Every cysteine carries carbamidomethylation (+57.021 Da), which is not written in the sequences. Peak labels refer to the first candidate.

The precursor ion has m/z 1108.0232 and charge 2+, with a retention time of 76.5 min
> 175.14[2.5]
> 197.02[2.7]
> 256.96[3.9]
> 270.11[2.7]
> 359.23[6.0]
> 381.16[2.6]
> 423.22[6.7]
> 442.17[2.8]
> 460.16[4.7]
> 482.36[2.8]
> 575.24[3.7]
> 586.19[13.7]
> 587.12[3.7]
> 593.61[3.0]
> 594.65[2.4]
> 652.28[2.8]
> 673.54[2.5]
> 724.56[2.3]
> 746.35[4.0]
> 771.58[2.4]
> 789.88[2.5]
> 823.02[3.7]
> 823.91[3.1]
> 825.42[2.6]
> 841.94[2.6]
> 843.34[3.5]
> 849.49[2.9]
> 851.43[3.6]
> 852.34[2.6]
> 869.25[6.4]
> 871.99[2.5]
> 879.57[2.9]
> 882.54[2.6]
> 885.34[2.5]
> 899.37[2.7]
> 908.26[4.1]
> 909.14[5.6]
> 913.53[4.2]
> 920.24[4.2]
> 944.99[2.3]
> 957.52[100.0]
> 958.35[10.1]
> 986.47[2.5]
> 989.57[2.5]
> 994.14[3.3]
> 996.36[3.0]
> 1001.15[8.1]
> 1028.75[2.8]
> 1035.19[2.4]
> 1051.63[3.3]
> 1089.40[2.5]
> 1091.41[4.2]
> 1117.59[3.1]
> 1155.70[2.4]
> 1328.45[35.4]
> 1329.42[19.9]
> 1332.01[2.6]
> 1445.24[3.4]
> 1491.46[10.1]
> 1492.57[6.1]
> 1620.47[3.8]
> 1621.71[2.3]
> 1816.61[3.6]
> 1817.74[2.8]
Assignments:
ion	m/z
y(1) +R	175.14
y(3) +PS	359.23
y(4) +T	460.16
y(5) +D	575.24
y(8) +YGI	908.26
y(11) +PCY	1328.45
y(12) +Y	1491.46
y(12)^2+	746.35
y(13) +E	1620.47
y(15) +PV	1816.61
y(16)^2+ +P	957.52
y(17)^2+ +S	1001.15
y(4)-H2O	442.17
b(2)-H2O	197.02
b(4)-H2O	381.16
b(8)-H2O	869.25
y(11) iso1	1329.42
y(12) iso1	1492.57
y(15) iso1	1817.74
Peptide: ITSPPVEYPCYYGIDTPSR, probability 0.99
Theoretical neutral mass: 2214.0303 Da
Error: +0.7 ppm
Cleavages seen: 11 of 18
Source protein: Amidophosphoribosyltransferase (purF, D6GSE0)
Position in protein: 374-392
Protein's organism: Filifactor alocis
Residues whose order the peaks leave open: I1-T2, P5-V6, P9-Y11, Y12-I14, P17-S18

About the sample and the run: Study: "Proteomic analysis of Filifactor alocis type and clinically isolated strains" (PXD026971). The sample was sourced from Filifactor alocis. Conditions of this sample: material: cells; medium: fastidious anaerobe agar; time: 3 days; extract: tryptic digest (PreOmics iST). Enzyme: trypsin. Instrument = Orbitrap Fusion; fragmentation = HCD. The fragment scans are low resolution (about ±0.5 m/z).